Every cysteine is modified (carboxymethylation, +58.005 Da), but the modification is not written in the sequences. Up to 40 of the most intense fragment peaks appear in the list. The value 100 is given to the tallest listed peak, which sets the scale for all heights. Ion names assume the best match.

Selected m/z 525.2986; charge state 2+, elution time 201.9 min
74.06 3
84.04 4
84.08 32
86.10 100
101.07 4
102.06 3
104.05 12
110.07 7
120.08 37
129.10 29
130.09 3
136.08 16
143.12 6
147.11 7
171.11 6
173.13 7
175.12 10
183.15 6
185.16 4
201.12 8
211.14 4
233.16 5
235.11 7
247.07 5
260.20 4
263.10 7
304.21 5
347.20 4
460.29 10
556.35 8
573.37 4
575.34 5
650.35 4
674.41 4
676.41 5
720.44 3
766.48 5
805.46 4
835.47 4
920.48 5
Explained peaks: 74.06 Imm-T | 84.08 Imm-K-NH3 | 86.10 Imm-L/I | 120.08 Imm-F | 129.10 y1-H2O | 130.09 y1-NH3 | 147.11 y1 | 235.11 a2 | 260.20 y2 | 263.10 b2 | 575.34 y5 | 674.41 y6
Proposed peptide: FDIVVDTLK
Estimated probability: 99%
Calculated monoisotopic mass: 1048.5805 Da; Error: +2.1 ppm; Backbone bonds with an ion: 5 of 8; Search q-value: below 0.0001; Stretches of unproven order: F1-D2, V5-T7

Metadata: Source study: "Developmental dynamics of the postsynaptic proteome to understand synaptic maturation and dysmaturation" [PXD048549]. Species in the dataset: Callithrix jacchus and Mus musculus. The study tracks how the protein composition of the postsynaptic density changes during brain development in mice (2 to 12 weeks) and common marmosets (0 to 24 months) using label-free proteomics of purified postsynaptic density fractions. This dataset holds a single marmoset brain run, so it supports no within-dataset comparison. Sample conditions: health: normal; time: adult; extract: postsynaptic density fraction. Protease: trypsin. Fragmentation: HCD; instrument: Q Exactive HF-X.